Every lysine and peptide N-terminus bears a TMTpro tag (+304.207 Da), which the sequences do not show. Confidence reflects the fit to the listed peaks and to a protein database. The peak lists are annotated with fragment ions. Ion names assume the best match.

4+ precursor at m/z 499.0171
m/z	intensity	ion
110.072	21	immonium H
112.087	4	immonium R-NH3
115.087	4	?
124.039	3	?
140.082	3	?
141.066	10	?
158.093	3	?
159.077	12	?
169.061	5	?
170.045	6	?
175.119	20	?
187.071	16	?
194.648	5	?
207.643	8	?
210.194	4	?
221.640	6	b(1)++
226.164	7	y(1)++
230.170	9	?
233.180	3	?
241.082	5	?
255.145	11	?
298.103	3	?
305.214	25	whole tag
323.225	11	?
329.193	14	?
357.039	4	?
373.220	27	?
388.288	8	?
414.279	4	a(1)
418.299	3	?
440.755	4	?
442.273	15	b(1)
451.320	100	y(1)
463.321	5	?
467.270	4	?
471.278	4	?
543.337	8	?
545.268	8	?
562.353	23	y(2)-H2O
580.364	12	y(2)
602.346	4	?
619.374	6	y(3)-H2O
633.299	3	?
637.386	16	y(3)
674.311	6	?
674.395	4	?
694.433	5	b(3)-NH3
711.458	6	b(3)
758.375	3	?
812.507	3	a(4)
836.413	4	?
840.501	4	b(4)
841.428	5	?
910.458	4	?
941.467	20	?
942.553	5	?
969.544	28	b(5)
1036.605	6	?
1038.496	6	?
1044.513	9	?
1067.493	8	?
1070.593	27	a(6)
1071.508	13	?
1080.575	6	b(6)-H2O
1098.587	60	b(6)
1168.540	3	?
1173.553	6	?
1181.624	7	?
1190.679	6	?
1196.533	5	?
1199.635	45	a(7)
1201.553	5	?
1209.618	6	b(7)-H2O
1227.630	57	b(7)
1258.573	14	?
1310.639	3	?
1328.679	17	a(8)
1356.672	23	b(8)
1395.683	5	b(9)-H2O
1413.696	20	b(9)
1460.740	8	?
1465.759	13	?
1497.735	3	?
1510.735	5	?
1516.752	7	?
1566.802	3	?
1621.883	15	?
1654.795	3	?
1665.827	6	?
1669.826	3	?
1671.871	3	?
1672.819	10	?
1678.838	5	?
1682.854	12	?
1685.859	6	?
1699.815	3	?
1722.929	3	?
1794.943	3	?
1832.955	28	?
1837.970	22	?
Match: HLREEEEEGEK
Confidence: 99%
Not ruled out: none close
Modified residues: only the fixed ones; Elemental formula: C72[13C]14H139N19[15N]4O30; Calculated mass: 1992.0409 Da; Mass error: -0.8 ppm; Backbone bonds with an ion: 9 of 10; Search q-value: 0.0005; Protein's organism: Homo sapiens; Stretches of unproven order: L2-R3

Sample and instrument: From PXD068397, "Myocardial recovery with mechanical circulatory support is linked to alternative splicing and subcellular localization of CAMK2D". Sample source (organism): Homo sapiens. The proteins were cleaved with trypsin. The measurements were made on Q Exactive HF-X. Fragment m/z values are singly charged equivalents where a charge could be assigned, and as recorded otherwise.